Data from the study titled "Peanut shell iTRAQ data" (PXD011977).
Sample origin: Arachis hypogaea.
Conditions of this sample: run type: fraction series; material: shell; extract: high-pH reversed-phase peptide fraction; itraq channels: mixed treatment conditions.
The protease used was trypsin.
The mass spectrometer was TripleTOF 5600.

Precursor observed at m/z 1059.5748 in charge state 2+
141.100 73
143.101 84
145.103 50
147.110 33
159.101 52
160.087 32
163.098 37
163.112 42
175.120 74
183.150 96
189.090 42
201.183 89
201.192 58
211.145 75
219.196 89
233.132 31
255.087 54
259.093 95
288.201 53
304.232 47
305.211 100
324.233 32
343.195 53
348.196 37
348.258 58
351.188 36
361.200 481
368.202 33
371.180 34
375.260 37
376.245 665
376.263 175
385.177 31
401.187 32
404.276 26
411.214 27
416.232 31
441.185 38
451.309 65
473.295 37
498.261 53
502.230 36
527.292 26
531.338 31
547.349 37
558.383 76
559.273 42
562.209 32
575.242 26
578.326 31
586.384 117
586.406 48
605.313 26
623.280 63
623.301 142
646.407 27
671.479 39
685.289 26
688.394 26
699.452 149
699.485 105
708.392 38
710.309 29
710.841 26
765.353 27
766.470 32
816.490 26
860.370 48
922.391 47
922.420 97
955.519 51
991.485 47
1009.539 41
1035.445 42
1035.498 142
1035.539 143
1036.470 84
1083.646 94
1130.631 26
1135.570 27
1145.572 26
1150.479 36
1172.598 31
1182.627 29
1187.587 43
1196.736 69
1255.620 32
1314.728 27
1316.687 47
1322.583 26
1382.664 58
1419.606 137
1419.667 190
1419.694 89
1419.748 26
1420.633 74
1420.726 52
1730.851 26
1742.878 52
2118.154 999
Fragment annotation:
- y1, 175.120
- cleaved tag, 305.211
- a1, 348.258
- y2, 361.200
- b1, 376.245
- b2, 473.295
- internal-PTADL, 498.261
- a3, 558.383
- b3, 586.384
- y4, 623.301
- a4, 671.479
- b4, 699.485
- y7, 922.391
- y8, 1035.498
- b8, 1083.646
- b9, 1196.736
- y11, 1322.583
- y12, 1419.667
- y15, 1742.878
What it could be: {"[iTRAQ8plex]-APILPTADLPSDFDWR": "high"}
Modified residues: an iTRAQ 8-plex tag on the N-terminus
Calculated mass: 2117.1100 Da
Matched intensity: 34%